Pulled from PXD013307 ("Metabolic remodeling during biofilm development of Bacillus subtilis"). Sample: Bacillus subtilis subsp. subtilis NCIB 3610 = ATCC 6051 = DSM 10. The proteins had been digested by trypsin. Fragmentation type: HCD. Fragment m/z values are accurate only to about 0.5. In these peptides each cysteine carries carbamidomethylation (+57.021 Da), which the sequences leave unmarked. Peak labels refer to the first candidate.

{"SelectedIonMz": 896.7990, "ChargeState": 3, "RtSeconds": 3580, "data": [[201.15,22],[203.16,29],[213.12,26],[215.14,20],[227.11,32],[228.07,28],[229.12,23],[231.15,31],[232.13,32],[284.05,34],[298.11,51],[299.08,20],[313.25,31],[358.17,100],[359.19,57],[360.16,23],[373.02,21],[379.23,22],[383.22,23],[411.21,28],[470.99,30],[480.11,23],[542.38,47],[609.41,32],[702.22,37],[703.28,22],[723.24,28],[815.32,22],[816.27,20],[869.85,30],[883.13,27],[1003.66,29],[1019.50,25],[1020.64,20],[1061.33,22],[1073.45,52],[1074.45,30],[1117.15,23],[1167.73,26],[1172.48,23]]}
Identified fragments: 232.13 is y2+ +GR; 379.23 is y3+ +F; 542.38 is y4+ +Y; 702.22 is y5+ +C; 815.32 is y6+ +L; 1073.45 is y8+ +EE; 1172.48 is y9+ +V; 298.11 is b3+ +LAI; 411.21 is b4+ +L; 723.24 is b7+ +PQS; 1019.50 is b10+ +PQA; 383.22 is a4+; 703.28 is y5+ isotope; 1020.64 is b10+ isotope; 1074.45 is y8+ isotope
Peptide matches:
- LAILPQSPQAPEGLTVEELCYFGR, 0.90
Mods: only the fixed ones
Share of listed intensity explained: 38%
Bonds covered: 11 of 23
Protein: Fe(3+)-citrate import ATP-binding protein YfmF (yfmF, O34510)
Protein positions: 79-102
Taxon: Bacillus subtilis
Measured neutral mass: 2687.375 Da